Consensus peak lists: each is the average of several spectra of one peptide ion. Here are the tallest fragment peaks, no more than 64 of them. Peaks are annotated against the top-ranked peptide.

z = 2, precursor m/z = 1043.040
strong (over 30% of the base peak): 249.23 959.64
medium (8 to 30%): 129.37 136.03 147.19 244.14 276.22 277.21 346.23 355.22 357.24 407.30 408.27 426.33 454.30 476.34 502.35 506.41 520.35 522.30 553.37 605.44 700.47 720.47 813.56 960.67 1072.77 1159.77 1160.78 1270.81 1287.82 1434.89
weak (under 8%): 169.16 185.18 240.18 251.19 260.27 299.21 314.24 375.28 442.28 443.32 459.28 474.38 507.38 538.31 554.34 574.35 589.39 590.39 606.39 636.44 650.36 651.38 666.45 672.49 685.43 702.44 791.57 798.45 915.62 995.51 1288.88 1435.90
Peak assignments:
147.19 → y1+
260.27 → y2+
407.30 → y3+
506.41 → y4+
605.44 → y5+
720.47 → y6+
791.57 → y7+
959.64 → y9+
1072.77 → y10+
1159.77 → y11+
1287.82 → y12+
1434.89 → y13+
277.21 → b2+
520.35 → b5+
651.38 → b6+
798.45 → b7+
702.44 → y6-H2O+
1270.81 → y12-NH3+
502.35 → b5-H2O+
995.51 → b9-H2O+
249.23 → a2+
408.27 → y3+ 13C
507.38 → y4+ 13C
606.39 → y5+ 13C
960.67 → y9+ 13C
1160.78 → y11+ 13C
1288.88 → y12+ 13C
1435.90 → y13+ 13C
Potential peptides:
- YIAGDMFQSIPAADVVFLK (confidence 99%)
Share of listed intensity explained: 55% | Order not shown by the fragments: Y1-I2, A3-D5, P11-A12

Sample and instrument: The sample was prepared from Zea mays. The method of fragmentation was HCD. Fragment m/z values are accurate only to about 0.5.